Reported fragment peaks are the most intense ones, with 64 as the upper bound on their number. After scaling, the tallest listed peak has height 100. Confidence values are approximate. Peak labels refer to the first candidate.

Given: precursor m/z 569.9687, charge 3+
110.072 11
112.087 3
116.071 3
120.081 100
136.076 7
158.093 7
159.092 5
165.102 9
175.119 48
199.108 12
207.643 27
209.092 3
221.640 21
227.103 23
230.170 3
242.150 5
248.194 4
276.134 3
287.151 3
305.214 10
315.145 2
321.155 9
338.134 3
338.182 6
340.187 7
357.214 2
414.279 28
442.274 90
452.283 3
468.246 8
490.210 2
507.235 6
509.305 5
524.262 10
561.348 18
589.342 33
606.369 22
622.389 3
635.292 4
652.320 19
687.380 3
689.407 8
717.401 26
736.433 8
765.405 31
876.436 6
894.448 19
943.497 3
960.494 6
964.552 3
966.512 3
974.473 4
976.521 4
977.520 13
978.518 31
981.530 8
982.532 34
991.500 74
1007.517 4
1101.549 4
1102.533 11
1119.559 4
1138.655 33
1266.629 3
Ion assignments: y1 +R 175.12, y2 +Y 338.18, y3 +W 524.26, y4 +Q 652.32, y5 +I 765.41, y6 +E 894.45, y7 +P 991.50, y8 +Q 1119.56, y9 +F 1266.63, b1 +[+304.2071]-H 442.27, b1^2+ 221.64, b2 +F 589.34, b3 +Q 717.40, b5 +PE 943.50, y1-17 158.09, y2-17 321.16, y3-17 507.24, y4-17 635.29, y6-18 876.44, y7-17 974.47, y8-18 1101.55, y8-17 1102.53, a1 414.28, a2 561.35, a3 689.41, int(PE-28) 199.11, int(PE-18) 209.09, int(PE) 227.10, int(IQ) 242.15, int(FQ) 276.13, int(QW-28) 287.15, int(QW) 315.15, int(PEI) 340.19, int(QPEI) 468.25, imm. H 110.07, imm. R-17 112.09, imm. F 120.08, imm. Y 136.08, imm. W 159.09, tag ion 305.21
Shortlist:
1. [+304.2071]-HFQPEIQWYR	99%
Mods: a TMTpro tag on the N-terminus; Elemental formula: C75[13C]7H115N19[15N]2O19; Calculated monoisotopic mass: 1706.8854 Da; Error: -0.6 ppm; Share of listed intensity explained: 74%; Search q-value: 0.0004; Protein's organism: Homo sapiens; Observed mass: 1706.884 Da; Residues the ladder does not order: none

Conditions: The sample originates from Homo sapiens. Protein cleavage by trypsin. MS instrument: Q Exactive HF-X. Charge deconvolution was applied to those fragments whose charge was readable.